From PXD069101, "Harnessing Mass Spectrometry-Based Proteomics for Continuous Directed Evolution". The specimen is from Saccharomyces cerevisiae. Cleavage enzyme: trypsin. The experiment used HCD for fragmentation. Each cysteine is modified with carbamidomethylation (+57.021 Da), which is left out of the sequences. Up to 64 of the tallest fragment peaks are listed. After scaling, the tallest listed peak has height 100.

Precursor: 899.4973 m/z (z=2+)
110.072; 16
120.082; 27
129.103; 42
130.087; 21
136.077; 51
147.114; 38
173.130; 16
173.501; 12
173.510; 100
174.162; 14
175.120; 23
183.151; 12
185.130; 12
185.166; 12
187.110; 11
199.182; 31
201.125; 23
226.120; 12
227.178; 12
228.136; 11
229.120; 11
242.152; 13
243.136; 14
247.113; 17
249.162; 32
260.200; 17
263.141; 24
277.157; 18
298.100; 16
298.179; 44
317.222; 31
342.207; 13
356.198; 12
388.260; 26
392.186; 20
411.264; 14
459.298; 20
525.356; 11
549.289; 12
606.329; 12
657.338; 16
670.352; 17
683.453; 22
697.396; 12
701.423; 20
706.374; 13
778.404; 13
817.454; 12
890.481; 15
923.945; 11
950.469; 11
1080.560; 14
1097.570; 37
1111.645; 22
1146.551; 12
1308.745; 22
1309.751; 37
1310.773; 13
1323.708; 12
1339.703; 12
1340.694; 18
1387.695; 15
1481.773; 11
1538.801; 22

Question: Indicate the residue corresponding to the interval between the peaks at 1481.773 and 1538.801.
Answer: The step is 57.028; glycine (G) has residue mass 57.021 and matches it.

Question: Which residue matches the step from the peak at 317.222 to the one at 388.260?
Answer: With a residue mass of 71.037, alanine (A) matches the gap of 71.038.

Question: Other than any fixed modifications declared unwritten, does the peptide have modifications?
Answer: No, nothing to report.

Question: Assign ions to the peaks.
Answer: 147.11: y1 +K, 260.20: y2 +I, 317.22: y3 +G, 388.26: y4 +A, 459.30: y5 +A, 701.42: y7 +LE, 185.13: b2 +AL, 525.36: b5 +ALR, 1097.57: b10, 549.29: b10^2+, 1339.70: b12 +LE, 670.35: b12^2+, 1481.77: b14 +AA, 1538.80: b15 +G, 129.10: y1-H2O, 130.09: y1-NH3, 706.37: y13-H2O^2+, 242.15: AGI internal, 1340.69: b12 M+1

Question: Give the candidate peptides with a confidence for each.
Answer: ALALRDEVNDLEAAGIK [high, 99%]